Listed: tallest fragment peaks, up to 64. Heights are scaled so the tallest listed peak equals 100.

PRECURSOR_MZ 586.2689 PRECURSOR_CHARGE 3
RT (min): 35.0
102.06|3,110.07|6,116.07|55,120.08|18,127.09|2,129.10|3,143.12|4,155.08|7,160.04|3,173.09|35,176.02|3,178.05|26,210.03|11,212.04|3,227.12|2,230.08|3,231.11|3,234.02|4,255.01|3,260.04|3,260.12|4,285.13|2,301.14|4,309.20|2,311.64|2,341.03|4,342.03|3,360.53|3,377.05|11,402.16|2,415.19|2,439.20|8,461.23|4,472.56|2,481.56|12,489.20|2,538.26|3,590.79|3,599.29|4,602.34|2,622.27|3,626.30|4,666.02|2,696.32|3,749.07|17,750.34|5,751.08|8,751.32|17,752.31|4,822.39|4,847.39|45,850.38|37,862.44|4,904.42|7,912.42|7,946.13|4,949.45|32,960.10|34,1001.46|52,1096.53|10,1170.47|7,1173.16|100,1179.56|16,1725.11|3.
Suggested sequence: FHEHAEVVFTANDSGP
Match probability: 0.99
Mods: none
Formula: C78H109N21O26
Backbone bonds with an ion: 11 of 15
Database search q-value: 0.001
Protein: Transthyretin (TTR, P02766)
Protein positions: 107-122
Species: Homo sapiens
Precursor neutral mass: 1755.785 Da
Order taken from the database: F1-H2, E3-A5, N12-D13
Annotated peaks:
102.06|3 (imm E),110.07|6 (imm H),116.07|55 (y1),120.08|18 (imm F),127.09|2 (?),129.10|3 (?),143.12|4 (?),155.08|7 (y2-H2O),160.04|3 (?),173.09|35 (y2),176.02|3 (?),178.05|26 (?),210.03|11 (?),212.04|3 (?),227.12|2 (?),230.08|3 (?),231.11|3 (?),234.02|4 (?),255.01|3 (?),260.04|3 (?),260.12|4 (y3),285.13|2 (b2),301.14|4 (?),309.20|2 (?),311.64|2 (b5(2+)),341.03|4 (?),342.03|3 (?),360.53|3 (?),377.05|11 (?),402.16|2 (int. TAND),415.19|2 (?),439.20|8 (?),461.23|4 (?),472.56|2 (?),481.56|12 (?),489.20|2 (y5),538.26|3 (?),590.79|3 (?),599.29|4 (b10(2+)),602.34|2 (?),622.27|3 (b5),626.30|4 (?),666.02|2 (?),696.32|3 (?),749.07|17 (?),750.34|5 (?),751.08|8 (?),751.32|17 (b6),752.31|4 (?),822.39|4 (a7),847.39|45 (?),850.38|37 (b7),862.44|4 (?),904.42|7 (?),912.42|7 (?),946.13|4 (?),949.45|32 (b8),960.10|34 (?),1001.46|52 (?),1096.53|10 (b9),1170.47|7 (?),1173.16|100 (?),1179.56|16 (b10-H2O),1725.11|3 (?).

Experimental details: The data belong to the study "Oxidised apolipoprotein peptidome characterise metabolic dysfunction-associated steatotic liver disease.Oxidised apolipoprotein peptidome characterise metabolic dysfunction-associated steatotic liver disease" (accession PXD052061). Sample organism: Homo sapiens. The sample: material: serum. Enzyme field: none; sample not digested. The measurements were made on Q Exactive.